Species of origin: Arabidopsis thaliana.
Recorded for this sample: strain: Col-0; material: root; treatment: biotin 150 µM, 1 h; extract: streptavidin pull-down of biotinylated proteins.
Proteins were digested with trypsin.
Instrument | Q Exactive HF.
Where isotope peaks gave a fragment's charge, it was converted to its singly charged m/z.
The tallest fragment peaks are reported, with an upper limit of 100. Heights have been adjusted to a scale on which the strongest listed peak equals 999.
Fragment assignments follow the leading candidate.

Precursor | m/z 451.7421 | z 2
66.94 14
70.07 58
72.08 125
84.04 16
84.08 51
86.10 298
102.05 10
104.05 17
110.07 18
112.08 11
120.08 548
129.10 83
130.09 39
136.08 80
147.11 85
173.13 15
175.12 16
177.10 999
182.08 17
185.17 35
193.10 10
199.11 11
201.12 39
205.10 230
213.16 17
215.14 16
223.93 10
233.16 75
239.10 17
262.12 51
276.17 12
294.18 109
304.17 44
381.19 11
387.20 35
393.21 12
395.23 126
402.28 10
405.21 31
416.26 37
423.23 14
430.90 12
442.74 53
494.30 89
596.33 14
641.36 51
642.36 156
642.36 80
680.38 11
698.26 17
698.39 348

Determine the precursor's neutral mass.
901.470 Da, which is the difference m/z − 1.00728 multiplied by 2.

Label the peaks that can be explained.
[(147.11, "y1"), (294.18, "y2"), (395.23, "y3"), (494.30, "y4"), (641.36, "y5"), (698.39, "y6"), (423.23, "y7++"), (205.10, "b2"), (262.12, "b3"), (129.10, "y1-H2O"), (130.09, "y1-NH3"), (276.17, "y2-H2O"), (680.38, "y6-H2O"), (177.10, "a2"), (442.74, "prec-H2O++"), (173.13, "internal VT-CO"), (201.12, "internal VT"), (304.17, "internal GFV"), (405.21, "internal GFVT"), (72.08, "imm V"), (84.08, "imm K-NH3"), (120.08, "imm F")]

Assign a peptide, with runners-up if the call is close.
GFGFVTFK [secure, 99%]